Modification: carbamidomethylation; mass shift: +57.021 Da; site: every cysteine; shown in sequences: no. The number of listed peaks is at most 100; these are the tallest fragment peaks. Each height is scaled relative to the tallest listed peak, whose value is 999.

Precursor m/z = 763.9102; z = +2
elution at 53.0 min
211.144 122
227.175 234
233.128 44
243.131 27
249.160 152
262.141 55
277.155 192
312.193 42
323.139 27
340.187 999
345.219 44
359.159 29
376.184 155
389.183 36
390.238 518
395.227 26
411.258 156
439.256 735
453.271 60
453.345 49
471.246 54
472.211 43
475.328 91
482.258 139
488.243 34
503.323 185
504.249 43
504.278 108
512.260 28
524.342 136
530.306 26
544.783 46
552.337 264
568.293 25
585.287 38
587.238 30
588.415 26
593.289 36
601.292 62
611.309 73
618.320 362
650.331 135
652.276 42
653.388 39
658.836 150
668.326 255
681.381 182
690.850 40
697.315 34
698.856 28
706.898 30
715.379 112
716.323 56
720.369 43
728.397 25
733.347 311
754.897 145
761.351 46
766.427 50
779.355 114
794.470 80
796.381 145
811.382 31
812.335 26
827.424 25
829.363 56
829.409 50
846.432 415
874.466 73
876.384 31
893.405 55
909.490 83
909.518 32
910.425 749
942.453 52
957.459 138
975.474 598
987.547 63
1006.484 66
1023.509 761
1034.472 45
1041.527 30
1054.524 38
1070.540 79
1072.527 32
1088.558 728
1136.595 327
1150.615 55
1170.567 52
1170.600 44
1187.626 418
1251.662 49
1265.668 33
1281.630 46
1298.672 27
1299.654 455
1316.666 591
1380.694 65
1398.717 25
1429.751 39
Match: PIEVLELDNKNDK - confident
Chemical formula: C66H111N17O24
Precursor mass error: +4.6 ppm
Backbone bonds with an ion: 12 of 12
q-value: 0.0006
Cleavage: one end was not made by the enzyme
Stretches of unproven order: none
What each peak is: 262.141 is y2 | 376.184 is y3 | 504.278 is y4 | 618.320 is y5 | 733.347 is y6 | 846.432 is y7 | 975.474 is y8 | 488.243 is y8^2 | 1088.558 is y9 | 544.783 is y9^2 | 1187.626 is y10 | 1316.666 is y11 | 658.836 is y11^2 | 1429.751 is y12 | 715.379 is y12^2 | 211.144 is b2 | 340.187 is b3 | 439.256 is b4 | 552.337 is b5 | 681.381 is b6 | 794.470 is b7 | 909.490 is b8 | 1265.668 is b11 | 1380.694 is b12 | 690.850 is b12^2 | 359.159 is y3-NH3 | 601.292 is y5-NH3 | 716.323 is y6-NH3 | 829.409 is y7-NH3 | 957.459 is y8-H2O | 1070.540 is y9-H2O | 1170.600 is y10-NH3 | 1298.672 is y11-H2O | 1299.654 is y11-NH3 | 650.331 is y11-NH3^2 | 312.193 is a3 | 411.258 is a4 | 524.342 is a5 | 653.388 is a6 | 754.897 is precursor-H2O^2 | 471.246 is internal EVLE

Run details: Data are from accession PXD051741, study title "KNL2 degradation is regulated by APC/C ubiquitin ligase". Taxonomy: Arabidopsis thaliana. Peptides were generated by digestion with trypsin. Spectra from maXis.